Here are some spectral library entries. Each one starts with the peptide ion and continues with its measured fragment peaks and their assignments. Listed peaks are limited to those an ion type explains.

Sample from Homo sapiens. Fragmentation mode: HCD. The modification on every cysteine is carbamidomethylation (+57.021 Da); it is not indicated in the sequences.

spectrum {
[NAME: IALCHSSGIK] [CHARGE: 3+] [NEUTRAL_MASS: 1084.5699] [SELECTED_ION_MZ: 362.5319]
110.073 (79) [imm H]
129.104 (94) [y1-H2O]
130.088 (79) [y1-NH3]
147.114 (71) [y1]
157.135 (11) [a2]
185.130 (6) [b2]
232.094 (7) [SSG internal]
305.673 (27) [y6-H2O(2+)]
314.677 (61) [y6(2+)]
317.221 (28) [y3]
394.694 (32) [y7(2+)]
404.253 (91) [y4]
442.235 (9) [y8-H2O(2+)]
491.288 (100) [y5]
628.347 (13) [y6]
}
Posterior probability: 90%